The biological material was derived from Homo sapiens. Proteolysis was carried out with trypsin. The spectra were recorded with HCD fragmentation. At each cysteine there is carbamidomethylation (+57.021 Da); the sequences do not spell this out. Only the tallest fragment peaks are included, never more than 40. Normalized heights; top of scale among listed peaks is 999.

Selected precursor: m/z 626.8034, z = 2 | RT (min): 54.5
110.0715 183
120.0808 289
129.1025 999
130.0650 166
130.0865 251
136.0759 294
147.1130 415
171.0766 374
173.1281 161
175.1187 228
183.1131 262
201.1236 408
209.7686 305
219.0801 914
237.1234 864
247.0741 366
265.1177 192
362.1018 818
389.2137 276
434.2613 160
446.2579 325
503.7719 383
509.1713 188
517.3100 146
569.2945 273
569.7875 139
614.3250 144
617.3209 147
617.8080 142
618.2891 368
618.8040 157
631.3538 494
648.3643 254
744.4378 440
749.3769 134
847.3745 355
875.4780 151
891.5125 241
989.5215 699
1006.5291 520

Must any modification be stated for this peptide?
No.

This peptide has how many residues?
Residues: 10.

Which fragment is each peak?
{"147.1130": "y1 +K", "389.2137": "y3 +NQ", "517.3100": "y4 +K", "631.3538": "y5 +N", "744.4378": "y6 +L", "891.5125": "y7 +F", "446.2579": "y7++", "1006.5291": "y8 +D", "503.7719": "y8++", "569.2945": "y9++ +M", "247.0741": "b2 +DM", "362.1018": "b3 +D", "509.1713": "b4 +F", "129.1025": "y1-H2O", "130.0865": "y1-NH3", "614.3250": "y5-NH3", "989.5215": "y8-NH3", "847.3745": "b7-NH3", "219.0801": "a2", "617.8080": "precursor-H2O++", "618.2891": "precursor-NH3++", "120.0808": "Imm-F"}

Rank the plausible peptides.
1) DMDFLNKNQK (confidence 0.99)

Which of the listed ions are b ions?
b2, b3 and b4.

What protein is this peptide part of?
Phosphatidylinositol 5-phosphate 4-kinase type-2 gamma (PIP4K2C, Q8TBX8), residues 242 to 251.